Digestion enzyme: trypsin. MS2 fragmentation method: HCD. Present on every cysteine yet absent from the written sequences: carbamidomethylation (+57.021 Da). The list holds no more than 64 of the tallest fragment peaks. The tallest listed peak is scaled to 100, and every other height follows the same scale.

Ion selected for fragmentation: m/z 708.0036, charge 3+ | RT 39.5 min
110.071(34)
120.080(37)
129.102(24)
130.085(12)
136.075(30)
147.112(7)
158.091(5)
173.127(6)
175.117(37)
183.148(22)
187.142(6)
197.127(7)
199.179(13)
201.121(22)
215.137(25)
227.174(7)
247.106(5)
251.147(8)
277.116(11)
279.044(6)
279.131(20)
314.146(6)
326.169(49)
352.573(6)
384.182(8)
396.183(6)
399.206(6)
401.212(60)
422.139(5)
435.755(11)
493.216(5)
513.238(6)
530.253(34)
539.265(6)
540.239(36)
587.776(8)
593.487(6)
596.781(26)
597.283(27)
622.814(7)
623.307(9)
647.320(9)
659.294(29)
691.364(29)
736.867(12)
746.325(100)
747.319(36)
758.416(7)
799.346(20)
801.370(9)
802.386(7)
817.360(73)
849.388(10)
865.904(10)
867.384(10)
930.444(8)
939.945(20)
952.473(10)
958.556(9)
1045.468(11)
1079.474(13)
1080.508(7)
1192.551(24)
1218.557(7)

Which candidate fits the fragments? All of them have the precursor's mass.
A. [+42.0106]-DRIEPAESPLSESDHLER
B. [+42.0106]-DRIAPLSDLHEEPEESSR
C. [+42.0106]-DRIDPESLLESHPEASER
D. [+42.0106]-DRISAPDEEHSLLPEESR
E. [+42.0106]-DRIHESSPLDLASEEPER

[+42.0106]-DRIHESSPLDLASEEPER, candidate E.

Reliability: confident
What each peak is: y6 = 746.325 | y7 = 817.360 | y3 = 401.212 | internal PLD = 326.169 | y1 = 175.117 | imm. H = 110.071 | y4 = 530.253 | y5 = 659.294 | b10++ isotope = 597.283 | b10++ = 596.781 | b10 = 1192.551 | y7-H2O = 799.346 | y9 = 1045.468 | b7-H2O = 849.388 | b7 = 867.384 | b10-H2O++ = 587.776 | internal IH = 251.147 | y8 = 930.444 | y3-NH3 = 384.182 | b9++ = 539.265 | b2 = 314.146 | y1-NH3 = 158.091